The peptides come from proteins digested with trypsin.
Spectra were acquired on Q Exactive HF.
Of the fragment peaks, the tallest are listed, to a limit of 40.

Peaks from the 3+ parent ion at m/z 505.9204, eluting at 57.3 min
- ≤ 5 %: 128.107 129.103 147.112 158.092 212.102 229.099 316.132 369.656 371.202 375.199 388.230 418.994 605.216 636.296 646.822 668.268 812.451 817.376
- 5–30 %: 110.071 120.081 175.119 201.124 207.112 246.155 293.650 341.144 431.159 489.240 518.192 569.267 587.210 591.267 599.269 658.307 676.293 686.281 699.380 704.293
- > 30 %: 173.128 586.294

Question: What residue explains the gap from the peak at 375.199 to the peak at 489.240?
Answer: The interval measures 114.041 and matches asparagine (N), residue mass 114.043.

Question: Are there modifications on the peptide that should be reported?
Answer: No, none.

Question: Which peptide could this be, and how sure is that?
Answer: SPMSDSVLLPNEAR (very strong, 99%)

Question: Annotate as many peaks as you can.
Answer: 175.119 y1 +R, 246.155 y2 +A, 375.199 y3 +E, 489.240 y4 +N, 586.294 y5 +P, 293.650 y5^2, 699.380 y6 +L, 316.132 b3 +SPM, 518.192 b5 +SD, 704.293 b7 +SV, 817.376 b8 +L, 158.092 y1-17, 569.267 y5-17, 587.210 b6-18, 686.281 b7-18, 676.293 a7, 212.102 int(PN), 229.099 int(PM), 341.144 int(PNE), 431.159 int(PMSD)

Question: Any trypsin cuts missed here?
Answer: There are none.

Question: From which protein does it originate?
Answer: Reelin (DPMN_004902, A0A9D4RW06), residues 934 to 947.

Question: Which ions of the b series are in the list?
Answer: b3, b5, b7 and b8.